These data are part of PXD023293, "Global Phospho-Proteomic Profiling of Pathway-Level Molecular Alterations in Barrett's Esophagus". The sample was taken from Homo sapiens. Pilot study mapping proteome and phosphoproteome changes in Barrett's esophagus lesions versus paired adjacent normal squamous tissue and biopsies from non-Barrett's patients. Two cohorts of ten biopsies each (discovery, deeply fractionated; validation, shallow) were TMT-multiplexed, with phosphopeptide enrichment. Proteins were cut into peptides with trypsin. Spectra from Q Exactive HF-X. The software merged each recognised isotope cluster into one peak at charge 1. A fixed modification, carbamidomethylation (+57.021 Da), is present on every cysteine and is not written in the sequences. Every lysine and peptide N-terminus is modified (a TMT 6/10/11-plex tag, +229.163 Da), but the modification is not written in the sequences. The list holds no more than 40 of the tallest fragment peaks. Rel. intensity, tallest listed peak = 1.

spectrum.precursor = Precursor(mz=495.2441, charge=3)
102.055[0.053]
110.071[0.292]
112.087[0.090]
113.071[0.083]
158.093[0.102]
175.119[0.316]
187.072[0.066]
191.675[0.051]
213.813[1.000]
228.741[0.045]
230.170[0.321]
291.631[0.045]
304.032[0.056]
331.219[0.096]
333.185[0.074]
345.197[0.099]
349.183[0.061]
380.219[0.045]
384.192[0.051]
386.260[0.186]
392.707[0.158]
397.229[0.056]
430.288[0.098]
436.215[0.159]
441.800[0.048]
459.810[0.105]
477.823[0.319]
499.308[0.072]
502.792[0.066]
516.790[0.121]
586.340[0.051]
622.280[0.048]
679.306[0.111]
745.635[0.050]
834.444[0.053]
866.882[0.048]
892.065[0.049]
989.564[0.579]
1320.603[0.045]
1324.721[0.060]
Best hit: TVSSSNGGESSSR (99%)
Modifications: only the fixed ones
Explained intensity: 29%
Bonds covered: 7 of 12
Source protein: PEST proteolytic signal-containing nuclear protein (PCNP, Q8WW12)
Location: 35-47
Taxon: Homo sapiens
Order not shown by the fragments: S3-N6, G8-E9
Assigned peaks: 102.055 imm E | 112.087 imm R-NH3 | 158.093 y(1)-NH3 | 175.119 y(1) | 230.170 cleaved tag | 331.219 b(1) | 349.183 y(3) | 430.288 b(2) | 436.215 y(4) | 499.308 b(3)-H2O | 586.340 b(4)-H2O | 622.280 y(6) | 679.306 y(7)